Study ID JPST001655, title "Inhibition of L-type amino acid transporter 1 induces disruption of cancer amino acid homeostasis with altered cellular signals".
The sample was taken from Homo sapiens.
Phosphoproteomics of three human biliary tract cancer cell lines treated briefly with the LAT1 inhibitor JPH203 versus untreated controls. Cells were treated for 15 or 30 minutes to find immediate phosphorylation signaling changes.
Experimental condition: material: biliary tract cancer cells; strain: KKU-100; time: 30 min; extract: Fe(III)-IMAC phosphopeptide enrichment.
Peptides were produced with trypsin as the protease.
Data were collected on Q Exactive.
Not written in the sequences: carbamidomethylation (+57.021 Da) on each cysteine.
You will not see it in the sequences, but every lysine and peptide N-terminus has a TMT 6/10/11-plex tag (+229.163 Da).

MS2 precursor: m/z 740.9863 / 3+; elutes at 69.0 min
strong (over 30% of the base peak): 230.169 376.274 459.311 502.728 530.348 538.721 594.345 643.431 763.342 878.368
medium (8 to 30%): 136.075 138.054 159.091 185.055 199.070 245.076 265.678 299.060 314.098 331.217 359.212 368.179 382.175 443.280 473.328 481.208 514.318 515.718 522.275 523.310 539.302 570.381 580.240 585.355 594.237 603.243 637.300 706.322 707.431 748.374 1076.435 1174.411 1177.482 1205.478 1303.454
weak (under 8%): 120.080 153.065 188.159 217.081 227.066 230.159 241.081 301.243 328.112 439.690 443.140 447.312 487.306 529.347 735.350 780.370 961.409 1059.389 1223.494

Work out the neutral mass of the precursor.
2219.937 Da, calculated as (m/z − 1.00728) × 3.

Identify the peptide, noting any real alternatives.
1. EYDS[+79.9663]GDT[+79.9663]DEIIAM[+15.9949]K, very strong, 99%

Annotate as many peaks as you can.
y3-64 530.348 | y1 376.274 | whole tag 230.169 | y4-64 643.431 | y2-64 459.311 | b5-98 763.342 | b6-98 878.368 | y3 594.345 | b1 359.212 | b3 637.300 | Y immonium 136.075 | b2 522.275 | y4 707.431 | y2 523.310 | a1 331.217 | b4-98 706.322 | b8-98 1174.411 | b9-98 1303.454 | b7-98 1059.389

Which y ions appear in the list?
y1, y2, y3 and y4.